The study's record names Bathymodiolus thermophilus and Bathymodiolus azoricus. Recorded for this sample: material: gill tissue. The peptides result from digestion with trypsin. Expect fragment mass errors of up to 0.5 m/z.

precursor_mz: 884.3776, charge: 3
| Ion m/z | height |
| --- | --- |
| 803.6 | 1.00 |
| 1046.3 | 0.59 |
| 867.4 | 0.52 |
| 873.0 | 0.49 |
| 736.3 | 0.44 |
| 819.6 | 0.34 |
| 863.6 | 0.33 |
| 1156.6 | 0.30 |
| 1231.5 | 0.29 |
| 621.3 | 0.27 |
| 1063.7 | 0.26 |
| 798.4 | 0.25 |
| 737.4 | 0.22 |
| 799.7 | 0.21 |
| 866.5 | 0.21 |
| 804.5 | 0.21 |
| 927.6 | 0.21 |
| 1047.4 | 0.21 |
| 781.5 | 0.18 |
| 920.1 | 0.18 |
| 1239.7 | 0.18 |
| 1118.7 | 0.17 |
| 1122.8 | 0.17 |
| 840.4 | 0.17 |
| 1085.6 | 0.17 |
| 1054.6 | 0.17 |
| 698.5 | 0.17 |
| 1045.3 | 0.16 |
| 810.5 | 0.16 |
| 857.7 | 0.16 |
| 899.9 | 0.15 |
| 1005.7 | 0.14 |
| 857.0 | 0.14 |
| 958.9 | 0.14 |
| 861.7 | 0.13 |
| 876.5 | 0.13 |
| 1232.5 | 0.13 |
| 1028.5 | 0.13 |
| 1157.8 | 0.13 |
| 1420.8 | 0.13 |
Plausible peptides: {"NGNQIDGVTDAATYNAYM[Oxidation]N[Deamidated]GGSEGSK": 0.85}
PTMs: oxidation on M18 and deamidation on N19 | Formula: C107H163N31O46S | Theoretical neutral mass: 2650.1089 Da | Error: +0.8 ppm | Explained intensity: 51% | Backbone bonds with an ion: 9 of 25 | Residues whose order the peaks leave open: N1-D6, G7-V8, T9-D10, T13-Y14, N15-A16, Y17-M18, G20-K26
Fragment annotation:
y(7) 621.3
y(8) 736.3
y(8) M+1 737.4
b(8) 798.4
b(16)++ 803.6
y(16)-H2O++ 810.5
y(16)++ 819.6
y(18)++ 927.6
y(20)++ 1005.7
y(10) 1046.3
y(10) M+1 1047.4
b(11) 1085.6
b(12) 1156.6
b(12) M+1 1157.8
y(12) 1231.5
y(12) M+1 1232.5
b(14) 1420.8